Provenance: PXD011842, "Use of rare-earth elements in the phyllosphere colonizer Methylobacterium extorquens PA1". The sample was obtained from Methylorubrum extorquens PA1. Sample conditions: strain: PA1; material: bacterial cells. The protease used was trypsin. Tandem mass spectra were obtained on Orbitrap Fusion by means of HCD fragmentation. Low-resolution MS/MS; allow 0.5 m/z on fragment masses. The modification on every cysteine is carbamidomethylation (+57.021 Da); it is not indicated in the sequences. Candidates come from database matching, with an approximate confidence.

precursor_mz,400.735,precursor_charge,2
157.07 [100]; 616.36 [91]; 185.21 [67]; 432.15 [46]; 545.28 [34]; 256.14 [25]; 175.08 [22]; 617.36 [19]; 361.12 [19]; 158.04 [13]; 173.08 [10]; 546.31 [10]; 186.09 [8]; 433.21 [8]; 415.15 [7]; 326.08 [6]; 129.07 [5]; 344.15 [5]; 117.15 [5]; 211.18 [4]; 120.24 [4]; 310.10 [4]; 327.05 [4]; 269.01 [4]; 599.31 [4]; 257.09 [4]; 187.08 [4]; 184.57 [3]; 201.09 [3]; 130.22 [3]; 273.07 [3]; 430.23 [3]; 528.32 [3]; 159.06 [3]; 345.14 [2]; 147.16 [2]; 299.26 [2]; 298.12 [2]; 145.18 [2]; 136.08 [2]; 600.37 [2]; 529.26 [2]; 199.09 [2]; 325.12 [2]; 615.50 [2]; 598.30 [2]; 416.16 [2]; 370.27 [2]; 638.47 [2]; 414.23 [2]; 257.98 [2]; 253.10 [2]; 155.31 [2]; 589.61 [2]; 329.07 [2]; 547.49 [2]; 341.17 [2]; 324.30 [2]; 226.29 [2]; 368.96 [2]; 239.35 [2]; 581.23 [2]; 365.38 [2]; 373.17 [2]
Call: ALALAGER - 0.99
Modified residues: none
Elemental formula: C34H61N11O11
Calculated mass: 799.4552 Da
Backbone bonds with an ion: 5 of 7
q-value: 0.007
Protein: ATP-dependent Clp protease ATP-binding subunit ClpA (clpA, A0A1S1P5W2)
Position in protein: 15-22
Protein's organism: Methylorubrum extorquens
Precursor neutral mass: 799.455 Da
Order not fixed by the main ion series: A1-L2, G6-E7
Assigned peaks: a2 (157.07); y1 (175.08); b2 (185.21); b3 (256.14); y3-NH3 (344.15); y3 (361.12); y4-H2O (414.23); y4-NH3 (415.15); y4-NH3 M+1 (416.16); y4 (432.15); y4 M+1 (433.21); y5 (545.28); y5 M+1 (546.31); y6-NH3 (599.31); y6 (616.36); y6 M+1 (617.36)